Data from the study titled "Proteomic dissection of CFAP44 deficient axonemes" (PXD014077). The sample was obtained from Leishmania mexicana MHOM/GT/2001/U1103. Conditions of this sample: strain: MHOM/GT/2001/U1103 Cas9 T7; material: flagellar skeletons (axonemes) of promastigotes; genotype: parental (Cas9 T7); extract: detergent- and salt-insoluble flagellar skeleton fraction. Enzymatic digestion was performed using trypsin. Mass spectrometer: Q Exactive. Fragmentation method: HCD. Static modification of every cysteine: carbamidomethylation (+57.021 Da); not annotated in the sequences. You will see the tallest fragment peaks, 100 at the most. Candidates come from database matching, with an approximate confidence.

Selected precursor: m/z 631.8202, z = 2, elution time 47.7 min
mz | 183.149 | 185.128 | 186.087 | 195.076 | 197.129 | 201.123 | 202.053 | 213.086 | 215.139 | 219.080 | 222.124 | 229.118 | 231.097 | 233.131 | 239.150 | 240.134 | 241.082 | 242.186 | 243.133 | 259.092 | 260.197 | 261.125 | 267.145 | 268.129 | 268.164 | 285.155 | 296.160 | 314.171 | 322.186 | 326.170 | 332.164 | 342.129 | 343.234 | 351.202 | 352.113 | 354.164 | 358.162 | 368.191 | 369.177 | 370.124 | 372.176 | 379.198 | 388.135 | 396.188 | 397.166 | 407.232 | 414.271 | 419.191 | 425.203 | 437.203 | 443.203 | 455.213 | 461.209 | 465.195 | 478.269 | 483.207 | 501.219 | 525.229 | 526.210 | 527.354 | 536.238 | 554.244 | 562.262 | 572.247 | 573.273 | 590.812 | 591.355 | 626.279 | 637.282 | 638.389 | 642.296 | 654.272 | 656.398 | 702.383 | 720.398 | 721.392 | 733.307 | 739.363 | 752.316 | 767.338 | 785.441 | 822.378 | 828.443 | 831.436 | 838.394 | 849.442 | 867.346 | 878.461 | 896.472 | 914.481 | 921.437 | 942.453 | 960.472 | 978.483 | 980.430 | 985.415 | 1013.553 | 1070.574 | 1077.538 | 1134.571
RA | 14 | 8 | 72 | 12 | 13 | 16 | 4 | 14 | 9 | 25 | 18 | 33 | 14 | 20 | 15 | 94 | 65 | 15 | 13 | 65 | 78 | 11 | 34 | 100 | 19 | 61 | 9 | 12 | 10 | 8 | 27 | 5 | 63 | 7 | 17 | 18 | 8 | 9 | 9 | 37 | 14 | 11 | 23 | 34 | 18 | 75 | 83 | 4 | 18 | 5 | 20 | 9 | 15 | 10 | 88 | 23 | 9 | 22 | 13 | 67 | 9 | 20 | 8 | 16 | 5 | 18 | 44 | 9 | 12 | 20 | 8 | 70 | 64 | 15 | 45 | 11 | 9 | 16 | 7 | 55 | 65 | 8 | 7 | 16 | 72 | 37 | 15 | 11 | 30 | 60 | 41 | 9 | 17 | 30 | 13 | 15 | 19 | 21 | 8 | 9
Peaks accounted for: y2 +LK = 260.20; y3 +M[Oxidation] = 407.23; y4 +A = 478.27; y5 +L = 591.36; y6 +E = 720.40; y7 +E = 849.44; y8 +E = 978.48; y10 +GV = 1134.57; b2 +QG = 186.09; b3 +V = 285.16; y2-H2O = 242.19; y3-CH4SO = 343.23; y4-CH4SO = 414.27; y5-CH4SO = 527.35; y6-CH4SO = 656.40; y6-H2O = 702.38; y7-CH4SO = 785.44; y7-H2O = 831.44; y8-CH4SO = 914.48; y8-H2O = 960.47; y9-CH4SO = 1013.55; y10-CH4SO = 1070.57; b3-H2O = 267.15; b3-NH3 = 268.13; b4-H2O = 396.19; b5-H2O = 525.23; b5-NH3 = 526.21; b6-H2O = 654.27; b8-H2O = 838.39; internal ELA-H2O = 296.16; internal ELA = 314.17; internal LAM[Oxidation] = 332.16; internal EEL-H2O = 354.16; internal VEE = 358.16; internal EEE-H2O = 370.12; internal EEL = 372.18; internal EEE = 388.14; internal ELAM[Oxidation] = 461.21; internal EEEL = 501.22
Top hit: QGVEEELAM[Oxidation]LK
How sure: 99%
Alternatives: none found
Modified residues: oxidation on M9
Elemental formula: C53H91N13O20S
Monoisotopic mass: 1261.6224 Da
Error: +2.7 ppm
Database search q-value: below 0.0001
Precursor neutral mass: 1261.626 Da
Stretches of unproven order: L10-K11